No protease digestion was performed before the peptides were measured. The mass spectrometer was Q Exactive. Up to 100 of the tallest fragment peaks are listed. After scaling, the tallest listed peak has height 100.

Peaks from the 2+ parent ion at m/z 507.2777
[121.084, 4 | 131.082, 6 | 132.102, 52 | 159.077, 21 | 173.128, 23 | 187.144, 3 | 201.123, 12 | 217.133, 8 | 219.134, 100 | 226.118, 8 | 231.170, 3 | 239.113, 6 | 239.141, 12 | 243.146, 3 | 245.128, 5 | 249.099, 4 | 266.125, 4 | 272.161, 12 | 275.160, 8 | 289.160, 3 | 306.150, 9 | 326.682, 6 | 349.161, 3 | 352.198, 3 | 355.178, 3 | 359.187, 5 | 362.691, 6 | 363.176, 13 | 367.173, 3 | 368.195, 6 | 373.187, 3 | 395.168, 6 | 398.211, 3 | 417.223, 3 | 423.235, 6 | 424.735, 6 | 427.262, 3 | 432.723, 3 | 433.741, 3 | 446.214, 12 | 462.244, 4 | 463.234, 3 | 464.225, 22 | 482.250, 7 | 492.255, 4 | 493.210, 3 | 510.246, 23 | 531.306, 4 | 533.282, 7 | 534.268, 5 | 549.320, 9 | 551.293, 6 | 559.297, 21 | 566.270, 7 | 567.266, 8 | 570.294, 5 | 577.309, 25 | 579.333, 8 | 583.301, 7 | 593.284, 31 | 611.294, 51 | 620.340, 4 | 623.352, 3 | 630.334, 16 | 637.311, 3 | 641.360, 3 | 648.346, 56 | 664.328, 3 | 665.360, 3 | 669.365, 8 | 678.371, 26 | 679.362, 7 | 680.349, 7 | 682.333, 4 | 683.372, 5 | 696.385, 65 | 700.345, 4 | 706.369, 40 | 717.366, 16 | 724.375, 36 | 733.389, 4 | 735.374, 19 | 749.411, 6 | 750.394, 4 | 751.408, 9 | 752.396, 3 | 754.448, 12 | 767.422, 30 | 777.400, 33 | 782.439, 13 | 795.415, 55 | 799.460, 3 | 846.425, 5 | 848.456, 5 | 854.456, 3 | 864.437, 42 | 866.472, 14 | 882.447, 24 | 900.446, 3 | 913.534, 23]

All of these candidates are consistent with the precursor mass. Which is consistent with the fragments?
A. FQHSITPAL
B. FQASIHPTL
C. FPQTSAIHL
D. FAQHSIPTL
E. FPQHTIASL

Answer: E
Matching the b and y ions to the spectrum gives 4 for A, 4 for B, 7 for C, 4 for D and 15 for E.

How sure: 99%
Peak assignments:
131.082 → int(AS-CO)
132.102 → y1
159.077 → int(AS)
201.123 → y2-H2O
217.133 → a2
219.134 → y2
226.118 → int(PQ)
239.113 → int(HT)
245.128 → b2
266.125 → int(QH)
272.161 → y3-H2O
306.150 → b5++
349.161 → int(QHT-H2O)
352.198 → int(HTI)
355.178 → b3-H2O
362.691 → b6++
363.176 → int(PQH)
367.173 → int(QHT)
373.187 → b3
398.211 → b7++
423.235 → int(HTIA)
424.735 → y8-H2O++
432.723 → b8-H2O++
433.741 → y8++
464.225 → int(PQHT)
482.250 → a4
510.246 → b4
577.309 → int(PQHTI)
583.301 → a5
593.284 → b5-H2O
611.294 → b5
623.352 → y6-H2O
641.360 → y6
648.346 → int(PQHTIA)
696.385 → a6
706.369 → b6-H2O
724.375 → b6
751.408 → y7-H2O
752.396 → y7-NH3
767.422 → a7
777.400 → b7-H2O
795.415 → b7
848.456 → y8-H2O
854.456 → a8
864.437 → b8-H2O
866.472 → y8
882.447 → b8